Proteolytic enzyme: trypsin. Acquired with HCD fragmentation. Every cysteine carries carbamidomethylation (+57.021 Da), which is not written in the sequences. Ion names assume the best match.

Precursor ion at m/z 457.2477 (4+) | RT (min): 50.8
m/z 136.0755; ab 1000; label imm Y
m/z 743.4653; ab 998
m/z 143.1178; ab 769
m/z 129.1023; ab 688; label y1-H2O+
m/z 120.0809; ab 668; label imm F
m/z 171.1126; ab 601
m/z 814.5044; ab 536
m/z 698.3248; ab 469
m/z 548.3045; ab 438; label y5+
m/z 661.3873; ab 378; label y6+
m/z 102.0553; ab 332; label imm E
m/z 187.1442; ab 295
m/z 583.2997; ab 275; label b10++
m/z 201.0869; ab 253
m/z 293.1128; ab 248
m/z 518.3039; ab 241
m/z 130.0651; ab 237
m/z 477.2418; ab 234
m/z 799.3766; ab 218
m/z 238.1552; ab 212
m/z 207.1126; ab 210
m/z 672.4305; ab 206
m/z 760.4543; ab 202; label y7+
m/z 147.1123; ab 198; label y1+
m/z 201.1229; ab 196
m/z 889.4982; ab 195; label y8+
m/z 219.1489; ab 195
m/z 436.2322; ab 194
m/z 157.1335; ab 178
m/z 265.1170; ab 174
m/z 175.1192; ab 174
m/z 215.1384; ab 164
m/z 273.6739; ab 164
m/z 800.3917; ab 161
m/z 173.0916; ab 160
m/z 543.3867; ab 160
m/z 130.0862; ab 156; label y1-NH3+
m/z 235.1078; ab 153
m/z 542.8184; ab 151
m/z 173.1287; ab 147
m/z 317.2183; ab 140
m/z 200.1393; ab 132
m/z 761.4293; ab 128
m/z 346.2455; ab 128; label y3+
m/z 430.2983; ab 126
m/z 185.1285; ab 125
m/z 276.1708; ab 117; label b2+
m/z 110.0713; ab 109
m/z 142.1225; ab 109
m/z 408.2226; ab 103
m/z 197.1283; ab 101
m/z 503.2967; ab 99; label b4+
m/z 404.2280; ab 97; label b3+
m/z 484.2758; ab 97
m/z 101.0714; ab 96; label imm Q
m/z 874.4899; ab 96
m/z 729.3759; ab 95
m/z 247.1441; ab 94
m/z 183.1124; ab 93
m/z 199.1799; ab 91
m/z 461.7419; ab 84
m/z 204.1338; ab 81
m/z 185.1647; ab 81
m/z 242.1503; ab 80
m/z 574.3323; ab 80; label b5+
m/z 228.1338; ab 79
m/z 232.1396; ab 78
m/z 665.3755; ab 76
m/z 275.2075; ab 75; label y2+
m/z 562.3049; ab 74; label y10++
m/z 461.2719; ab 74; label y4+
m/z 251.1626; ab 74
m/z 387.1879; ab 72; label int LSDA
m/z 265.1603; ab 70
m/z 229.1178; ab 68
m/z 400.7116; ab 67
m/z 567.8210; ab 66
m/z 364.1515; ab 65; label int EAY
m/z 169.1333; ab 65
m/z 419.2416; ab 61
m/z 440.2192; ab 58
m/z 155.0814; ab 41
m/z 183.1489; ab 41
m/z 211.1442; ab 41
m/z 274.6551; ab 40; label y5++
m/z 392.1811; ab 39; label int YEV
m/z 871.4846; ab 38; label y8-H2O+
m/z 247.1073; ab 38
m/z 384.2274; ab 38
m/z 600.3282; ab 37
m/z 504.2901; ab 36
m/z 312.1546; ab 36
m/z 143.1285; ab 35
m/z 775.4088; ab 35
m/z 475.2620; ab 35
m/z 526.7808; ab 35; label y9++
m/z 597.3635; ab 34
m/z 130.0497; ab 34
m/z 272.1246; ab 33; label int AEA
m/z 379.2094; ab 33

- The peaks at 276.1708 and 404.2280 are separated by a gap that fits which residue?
  The gap comes to 128.0572. The residue that fits is glutamine (Q), residue mass 128.0586.

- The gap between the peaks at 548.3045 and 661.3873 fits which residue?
  Here the gap is 113.0828, a match for leucine or isoleucine (L/I) with its residue mass of 113.0841.

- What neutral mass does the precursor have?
  1824.962 Da, from (m/z − 1.00728) × 4.

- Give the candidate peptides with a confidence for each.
  FKQVAEAYEVLSDAKK
Certainty: confident, 99%

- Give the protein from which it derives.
  DnaJ homolog subfamily B member 6 (DNAJB6, O75190), residues 46 to 61; it is shared, with other genes numbering 1.